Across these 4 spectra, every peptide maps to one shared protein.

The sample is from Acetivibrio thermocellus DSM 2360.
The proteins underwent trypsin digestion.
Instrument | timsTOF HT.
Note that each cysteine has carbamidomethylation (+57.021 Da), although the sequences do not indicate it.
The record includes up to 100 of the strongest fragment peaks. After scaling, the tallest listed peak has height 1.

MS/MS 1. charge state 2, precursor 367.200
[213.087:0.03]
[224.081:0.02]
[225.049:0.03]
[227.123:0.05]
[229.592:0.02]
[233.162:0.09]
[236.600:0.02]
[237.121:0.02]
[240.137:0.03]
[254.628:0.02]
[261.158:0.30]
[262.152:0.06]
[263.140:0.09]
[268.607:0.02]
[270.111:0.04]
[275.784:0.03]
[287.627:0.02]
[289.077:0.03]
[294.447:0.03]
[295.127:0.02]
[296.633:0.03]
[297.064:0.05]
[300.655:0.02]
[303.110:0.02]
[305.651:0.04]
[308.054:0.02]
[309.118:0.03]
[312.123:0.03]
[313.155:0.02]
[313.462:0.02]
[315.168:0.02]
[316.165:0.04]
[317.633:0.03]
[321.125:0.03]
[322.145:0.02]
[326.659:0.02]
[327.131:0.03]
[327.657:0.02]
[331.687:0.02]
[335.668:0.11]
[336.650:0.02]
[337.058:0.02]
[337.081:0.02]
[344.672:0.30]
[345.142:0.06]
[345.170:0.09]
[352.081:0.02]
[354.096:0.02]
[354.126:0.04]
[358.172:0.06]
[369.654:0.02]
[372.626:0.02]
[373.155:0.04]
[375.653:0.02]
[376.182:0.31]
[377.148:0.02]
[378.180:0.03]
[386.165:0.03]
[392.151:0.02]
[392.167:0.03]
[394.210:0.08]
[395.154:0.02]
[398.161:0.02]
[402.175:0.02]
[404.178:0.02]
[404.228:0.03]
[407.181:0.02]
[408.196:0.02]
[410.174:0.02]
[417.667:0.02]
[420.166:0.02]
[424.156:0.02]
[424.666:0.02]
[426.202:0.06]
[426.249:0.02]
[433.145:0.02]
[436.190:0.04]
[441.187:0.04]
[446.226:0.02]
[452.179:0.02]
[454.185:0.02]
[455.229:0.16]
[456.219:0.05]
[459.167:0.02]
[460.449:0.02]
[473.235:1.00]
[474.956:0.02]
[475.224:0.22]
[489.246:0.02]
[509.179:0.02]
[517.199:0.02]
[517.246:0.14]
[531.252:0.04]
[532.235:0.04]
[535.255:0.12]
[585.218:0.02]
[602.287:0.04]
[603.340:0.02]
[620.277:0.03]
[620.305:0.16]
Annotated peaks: 376.182 is y4; 237.121 is y5²⁺; 620.305 is y6; 261.158 is b2; 473.235 is b4; 358.172 is y4-H2O; 602.287 is y6-H2O; 455.229 is b4-H2O; 233.162 is a2; 327.131 is int. PDGG
Best match: LFPDGGK (prob. 0.90)

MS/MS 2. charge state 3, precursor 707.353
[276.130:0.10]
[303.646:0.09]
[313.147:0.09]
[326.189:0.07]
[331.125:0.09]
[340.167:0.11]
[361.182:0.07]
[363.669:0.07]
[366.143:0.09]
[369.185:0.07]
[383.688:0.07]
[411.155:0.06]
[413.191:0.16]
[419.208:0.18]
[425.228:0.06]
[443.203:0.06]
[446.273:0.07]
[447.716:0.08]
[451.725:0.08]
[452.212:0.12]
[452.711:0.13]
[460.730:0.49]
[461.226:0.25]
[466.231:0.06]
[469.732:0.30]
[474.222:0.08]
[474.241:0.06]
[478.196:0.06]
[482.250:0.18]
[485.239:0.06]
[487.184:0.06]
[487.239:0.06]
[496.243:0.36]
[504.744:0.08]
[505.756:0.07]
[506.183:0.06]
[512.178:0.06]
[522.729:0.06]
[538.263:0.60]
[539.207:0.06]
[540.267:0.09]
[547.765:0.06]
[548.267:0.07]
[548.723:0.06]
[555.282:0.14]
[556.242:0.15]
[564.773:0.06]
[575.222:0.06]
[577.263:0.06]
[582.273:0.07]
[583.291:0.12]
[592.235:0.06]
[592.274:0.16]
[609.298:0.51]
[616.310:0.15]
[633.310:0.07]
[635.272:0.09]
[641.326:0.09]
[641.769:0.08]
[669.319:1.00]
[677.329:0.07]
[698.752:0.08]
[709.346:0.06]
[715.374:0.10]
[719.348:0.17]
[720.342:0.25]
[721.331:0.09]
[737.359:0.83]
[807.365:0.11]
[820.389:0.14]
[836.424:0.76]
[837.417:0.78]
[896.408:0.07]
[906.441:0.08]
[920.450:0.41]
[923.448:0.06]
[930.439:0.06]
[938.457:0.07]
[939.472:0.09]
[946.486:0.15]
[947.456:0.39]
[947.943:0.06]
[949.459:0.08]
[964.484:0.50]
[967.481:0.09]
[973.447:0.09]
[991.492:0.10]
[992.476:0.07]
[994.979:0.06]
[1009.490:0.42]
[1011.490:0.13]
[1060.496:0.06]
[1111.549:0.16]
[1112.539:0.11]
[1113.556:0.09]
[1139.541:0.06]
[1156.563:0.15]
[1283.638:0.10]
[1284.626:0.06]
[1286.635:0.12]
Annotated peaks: 538.263 is y4; 609.298 is y5; 737.359 is y6; 369.185 is y6²⁺; 836.424 is y7; 964.484 is y8; 1111.549 is y9; 1283.638 is y11; 555.282 is b5; 669.319 is b6; 837.417 is b8; 938.457 is b9; 1009.490 is b10; 1156.563 is b11; 1284.626 is b12; 592.274 is y5-NH3; 720.342 is y6-NH3; 947.456 is y8-NH3; 547.765 is y9-NH3²⁺; 583.291 is y10-NH3²⁺; 633.310 is y11-H2O²⁺; 994.979 is y18-H2O²⁺; 820.389 is b8-NH3; 920.450 is b9-H2O; 991.492 is b10-H2O; 992.476 is b10-NH3; 1139.541 is b11-NH3; 641.326 is a6; 331.125 is int. SEN; 616.310 is int. PATAFQ; 548.267 is y9-NH3²⁺ iso1
Best match: IPQSENPATAFQVQANNYK (prob. 0.98)

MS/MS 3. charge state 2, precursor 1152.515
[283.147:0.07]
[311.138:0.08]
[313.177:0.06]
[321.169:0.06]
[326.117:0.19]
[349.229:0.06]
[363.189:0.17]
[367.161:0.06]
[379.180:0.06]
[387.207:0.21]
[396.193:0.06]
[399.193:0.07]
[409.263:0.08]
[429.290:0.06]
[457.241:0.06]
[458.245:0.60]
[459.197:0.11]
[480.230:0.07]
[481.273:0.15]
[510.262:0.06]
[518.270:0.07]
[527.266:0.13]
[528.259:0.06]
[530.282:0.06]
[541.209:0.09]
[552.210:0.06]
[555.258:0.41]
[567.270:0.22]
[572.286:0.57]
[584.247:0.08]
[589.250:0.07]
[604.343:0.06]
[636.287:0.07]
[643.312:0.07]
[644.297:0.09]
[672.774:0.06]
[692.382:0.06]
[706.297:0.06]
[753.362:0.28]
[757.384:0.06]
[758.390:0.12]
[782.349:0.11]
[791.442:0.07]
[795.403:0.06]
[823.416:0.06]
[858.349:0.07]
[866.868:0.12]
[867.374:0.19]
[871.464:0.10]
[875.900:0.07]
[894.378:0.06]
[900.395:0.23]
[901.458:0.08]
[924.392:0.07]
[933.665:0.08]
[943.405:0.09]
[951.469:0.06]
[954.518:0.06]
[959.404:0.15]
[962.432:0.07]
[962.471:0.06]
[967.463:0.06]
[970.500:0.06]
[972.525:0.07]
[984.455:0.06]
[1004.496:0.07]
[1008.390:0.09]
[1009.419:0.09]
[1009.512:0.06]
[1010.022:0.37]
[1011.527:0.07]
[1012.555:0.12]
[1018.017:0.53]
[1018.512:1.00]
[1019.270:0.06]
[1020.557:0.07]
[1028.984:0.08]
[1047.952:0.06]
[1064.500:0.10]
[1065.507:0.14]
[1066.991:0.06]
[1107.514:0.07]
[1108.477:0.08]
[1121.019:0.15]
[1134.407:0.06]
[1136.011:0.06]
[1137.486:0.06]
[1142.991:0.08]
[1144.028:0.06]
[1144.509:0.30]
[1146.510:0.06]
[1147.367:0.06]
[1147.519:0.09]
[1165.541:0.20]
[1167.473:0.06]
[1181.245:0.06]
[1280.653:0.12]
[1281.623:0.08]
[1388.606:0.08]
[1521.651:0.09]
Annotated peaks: 363.189 is y3; 510.262 is y4; 567.270 is y5; 753.362 is y6; 900.395 is y7; 1146.510 is y9; 1521.651 is y12; 866.868 is y14²⁺; 959.404 is y16²⁺; 387.207 is b3; 458.245 is b4; 572.286 is b5; 943.405 is b8; 858.349 is y14-NH3²⁺; 555.258 is b5-NH3; 867.374 is y14²⁺ iso1
Best match: ICLANPNCNTFVM[Oxidation]WGFTDK (prob. 0.99)

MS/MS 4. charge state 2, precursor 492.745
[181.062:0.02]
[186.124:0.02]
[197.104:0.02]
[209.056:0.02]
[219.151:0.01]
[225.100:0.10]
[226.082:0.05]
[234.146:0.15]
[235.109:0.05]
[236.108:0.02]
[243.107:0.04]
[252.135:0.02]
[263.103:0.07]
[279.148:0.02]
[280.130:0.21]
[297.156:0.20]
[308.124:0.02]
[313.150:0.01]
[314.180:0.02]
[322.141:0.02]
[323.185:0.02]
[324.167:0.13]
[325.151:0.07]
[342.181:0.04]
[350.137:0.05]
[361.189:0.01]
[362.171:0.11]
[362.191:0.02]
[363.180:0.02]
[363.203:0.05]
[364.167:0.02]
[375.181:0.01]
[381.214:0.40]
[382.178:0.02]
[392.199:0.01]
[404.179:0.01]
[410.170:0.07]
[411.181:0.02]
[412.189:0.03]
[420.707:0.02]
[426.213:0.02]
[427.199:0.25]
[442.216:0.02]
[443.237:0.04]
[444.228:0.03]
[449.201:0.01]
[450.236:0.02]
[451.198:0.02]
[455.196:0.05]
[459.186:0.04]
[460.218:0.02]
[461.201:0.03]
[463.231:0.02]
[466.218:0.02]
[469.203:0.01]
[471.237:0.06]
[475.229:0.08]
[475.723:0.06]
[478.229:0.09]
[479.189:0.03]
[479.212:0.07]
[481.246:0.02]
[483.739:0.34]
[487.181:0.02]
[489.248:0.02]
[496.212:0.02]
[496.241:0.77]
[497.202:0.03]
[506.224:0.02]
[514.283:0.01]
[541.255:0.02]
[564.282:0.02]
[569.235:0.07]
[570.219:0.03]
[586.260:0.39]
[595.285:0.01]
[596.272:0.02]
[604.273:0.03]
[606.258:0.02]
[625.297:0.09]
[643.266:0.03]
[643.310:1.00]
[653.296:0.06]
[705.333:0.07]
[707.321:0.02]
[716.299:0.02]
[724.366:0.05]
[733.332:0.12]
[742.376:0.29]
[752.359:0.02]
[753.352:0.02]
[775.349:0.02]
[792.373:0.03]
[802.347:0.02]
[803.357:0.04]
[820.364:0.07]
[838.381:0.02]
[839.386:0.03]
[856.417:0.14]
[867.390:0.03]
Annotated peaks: 234.146 is y2; 381.214 is y3; 496.241 is y4; 643.310 is y5; 742.376 is y6; 856.417 is y7; 243.107 is b2; 342.181 is b3; 489.248 is b4; 604.273 is b5; 838.381 is b7; 363.203 is y3-H2O; 478.229 is y4-H2O; 479.212 is y4-NH3; 625.297 is y5-H2O; 313.150 is y5-H2O²⁺; 724.366 is y6-H2O; 363.180 is y6-NH3²⁺; 839.386 is y7-NH3; 225.100 is b2-H2O; 226.082 is b2-NH3; 324.167 is b3-H2O; 325.151 is b3-NH3; 471.237 is b4-H2O; 586.260 is b5-H2O; 733.332 is b6-H2O; 820.364 is b7-H2O; 314.180 is a3; 483.739 is p-H2O²⁺; 235.109 is int. FS; 263.103 is int. FD; 350.137 is int. DFS; 361.189 is int. NVF; 362.171 is int. VFD; 410.170 is int. FDF; 497.202 is int. FDFS
Best match: QNVFDFSK (prob. 0.99)

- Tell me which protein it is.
  Endo-1,4-beta-xylanase Z (xynZ, P10478).

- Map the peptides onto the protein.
  LFPDGGK (207-213), QNVFDFSK (571-578), IPQSENPATAFQVQANNYK (759-777), ICLANPNCNTFVMWGFTDK (782-800).

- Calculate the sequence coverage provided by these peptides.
  53/837 residues (6%).